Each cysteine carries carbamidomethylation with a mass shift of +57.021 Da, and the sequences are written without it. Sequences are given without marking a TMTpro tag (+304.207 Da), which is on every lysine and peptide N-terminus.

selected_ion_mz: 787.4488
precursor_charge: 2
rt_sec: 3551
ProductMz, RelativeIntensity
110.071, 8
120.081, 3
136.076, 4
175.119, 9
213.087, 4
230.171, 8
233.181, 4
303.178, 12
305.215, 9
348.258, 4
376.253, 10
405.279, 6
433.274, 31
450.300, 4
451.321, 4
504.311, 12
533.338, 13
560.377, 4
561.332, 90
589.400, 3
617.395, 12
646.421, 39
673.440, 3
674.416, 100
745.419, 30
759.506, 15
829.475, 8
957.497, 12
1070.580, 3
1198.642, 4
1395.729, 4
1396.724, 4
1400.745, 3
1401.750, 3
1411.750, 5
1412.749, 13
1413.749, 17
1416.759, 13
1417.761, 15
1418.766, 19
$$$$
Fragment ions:
y1	175.119
y2	303.178
tag ion	305.215
a1	348.258
b1	376.253
b2	504.311
a3	589.400
b3	617.395
y6	745.419
b5	829.475
y8	957.497
y9	1070.580
y10	1198.642
Likeliest peptide: AQLPDLLSEQR (99%)
Mods: only the fixed ones
Precursor error: +2.2 ppm
Cleavages seen: 6 of 10
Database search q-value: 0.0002
Measured neutral mass: 1572.883 Da
Order taken from the database: P4-D5, L6-E9

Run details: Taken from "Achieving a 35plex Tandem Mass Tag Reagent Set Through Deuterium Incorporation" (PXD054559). The sample material stems from Homo sapiens. Experimental condition: material: cells. The sample was digested using trypsin. Peptides were fragmented with HCD.